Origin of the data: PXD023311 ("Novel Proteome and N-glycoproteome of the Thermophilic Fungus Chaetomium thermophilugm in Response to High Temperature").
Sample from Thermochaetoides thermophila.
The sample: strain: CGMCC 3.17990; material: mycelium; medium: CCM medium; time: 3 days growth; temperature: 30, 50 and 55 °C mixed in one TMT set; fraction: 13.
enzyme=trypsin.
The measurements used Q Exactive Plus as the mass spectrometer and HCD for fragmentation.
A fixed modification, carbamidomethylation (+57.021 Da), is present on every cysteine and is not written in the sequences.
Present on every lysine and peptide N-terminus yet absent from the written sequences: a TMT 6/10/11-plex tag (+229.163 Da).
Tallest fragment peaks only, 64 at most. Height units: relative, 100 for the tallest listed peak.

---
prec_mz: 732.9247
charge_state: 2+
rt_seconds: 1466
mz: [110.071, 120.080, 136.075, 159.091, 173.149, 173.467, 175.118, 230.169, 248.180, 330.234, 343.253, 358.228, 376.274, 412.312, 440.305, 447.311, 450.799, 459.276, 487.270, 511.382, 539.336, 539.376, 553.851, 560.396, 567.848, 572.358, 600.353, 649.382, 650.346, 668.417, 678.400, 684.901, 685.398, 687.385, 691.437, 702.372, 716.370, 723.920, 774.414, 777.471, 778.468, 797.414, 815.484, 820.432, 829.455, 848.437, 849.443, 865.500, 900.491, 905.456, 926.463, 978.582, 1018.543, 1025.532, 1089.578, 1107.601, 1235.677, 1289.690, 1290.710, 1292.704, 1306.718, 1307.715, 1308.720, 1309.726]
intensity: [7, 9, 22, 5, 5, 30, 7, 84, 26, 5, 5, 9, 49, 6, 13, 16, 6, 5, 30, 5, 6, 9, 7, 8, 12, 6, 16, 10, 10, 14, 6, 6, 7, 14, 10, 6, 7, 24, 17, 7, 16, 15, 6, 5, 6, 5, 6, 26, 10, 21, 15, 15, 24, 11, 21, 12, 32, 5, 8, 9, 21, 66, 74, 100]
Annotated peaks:
* 376.274 = y1
* 447.311 = y2
* 560.396 = y3
* 691.437 = y4
* 778.468 = y5
* 865.500 = y6
* 978.582 = y7
* 358.228 = b2
* 487.270 = b3
* 600.353 = b4
* 687.385 = b5
* 774.414 = b6
* 905.456 = b7
* 1018.543 = b8
* 1089.578 = b9
* 330.234 = a2
* 459.276 = a3
* 572.358 = a4
* 723.920 = p-H2O^2
* 230.169 = tag ion
Putative peptide: GAELSSMLAK (0.99)
PTMs: only the fixed ones
Formula: C58[13C]8H115N13[15N]2O19S
Bonds covered: 8 of 9
Taxon: Chaetomium thermophilum
Observed mass: 1463.835 Da